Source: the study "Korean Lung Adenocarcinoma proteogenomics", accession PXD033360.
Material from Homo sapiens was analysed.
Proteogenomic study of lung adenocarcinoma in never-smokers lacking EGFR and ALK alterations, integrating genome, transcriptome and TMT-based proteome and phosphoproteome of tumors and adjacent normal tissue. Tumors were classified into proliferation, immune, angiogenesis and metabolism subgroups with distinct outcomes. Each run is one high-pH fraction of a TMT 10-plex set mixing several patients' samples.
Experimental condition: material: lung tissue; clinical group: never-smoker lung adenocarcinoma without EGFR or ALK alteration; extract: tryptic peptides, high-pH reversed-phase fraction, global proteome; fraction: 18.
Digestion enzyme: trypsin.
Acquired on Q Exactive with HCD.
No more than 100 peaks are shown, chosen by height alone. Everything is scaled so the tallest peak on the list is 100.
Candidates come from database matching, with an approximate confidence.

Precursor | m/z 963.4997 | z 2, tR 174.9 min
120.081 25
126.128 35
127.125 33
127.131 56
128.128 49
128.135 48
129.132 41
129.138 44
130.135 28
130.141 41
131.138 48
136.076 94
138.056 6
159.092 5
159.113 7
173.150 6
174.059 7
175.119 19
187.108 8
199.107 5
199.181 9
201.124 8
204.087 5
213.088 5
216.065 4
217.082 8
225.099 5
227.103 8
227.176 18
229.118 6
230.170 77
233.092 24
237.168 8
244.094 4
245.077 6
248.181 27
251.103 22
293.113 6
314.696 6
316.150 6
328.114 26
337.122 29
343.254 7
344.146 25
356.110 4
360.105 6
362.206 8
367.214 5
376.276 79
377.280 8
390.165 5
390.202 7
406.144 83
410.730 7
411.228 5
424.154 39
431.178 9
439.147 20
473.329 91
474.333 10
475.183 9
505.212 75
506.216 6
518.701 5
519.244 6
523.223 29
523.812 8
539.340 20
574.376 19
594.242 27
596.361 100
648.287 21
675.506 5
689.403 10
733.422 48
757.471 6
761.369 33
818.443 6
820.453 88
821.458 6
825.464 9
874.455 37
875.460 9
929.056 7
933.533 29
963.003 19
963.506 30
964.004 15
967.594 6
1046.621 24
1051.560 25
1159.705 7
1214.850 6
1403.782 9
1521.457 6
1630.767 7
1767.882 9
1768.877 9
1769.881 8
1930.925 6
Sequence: [Acetyl]-MYSVEDLLISHGYK[TMT6plex]
Confidence: 99%
Molecular formula: C85[13C]4H137N18[15N]O26S; Calculated mass: 1924.9807 Da; Mass error: +2.1 ppm; Matched intensity: 68%; Backbone bonds with an ion: 12 of 13; Source protein: Junctional cadherin 5-associated protein (JCAD, Q9P266); Location: 1-14; Protein's organism: Homo sapiens; Observed mass: 1924.985 Da
Assigned peaks: y1 376.276, y2 539.340, y3 596.361, y4 733.422, y5 820.453, y6 933.533, y7 1046.621, y7^2 523.812, y8 1159.705, y10 1403.782, b1 174.059, b2 337.122, b3 424.154, b4 523.223, b3-H2O 406.144, b4-H2O 505.212, int SV-CO 159.113, int SV 187.108, int LL-CO 199.181, int IS 201.124, int ED-CO 217.082, int SH 225.099, int LL 227.176, int VE 229.118, int YS-H2O 233.092, int ED 245.077, int YS 251.103, int SVE 316.150, int VED 344.146, int SVED 431.178, Y immonium 136.076, tag ion 230.170, reporter ion 126.128, reporter ion 127.125, reporter ion 127.131, reporter ion 128.128, reporter ion 128.135, reporter ion 129.132, reporter ion 129.138, reporter ion 130.135, reporter ion 130.141, reporter ion 131.138, y1 isotope 377.280, b4-H2O isotope 506.216, y5 isotope 821.458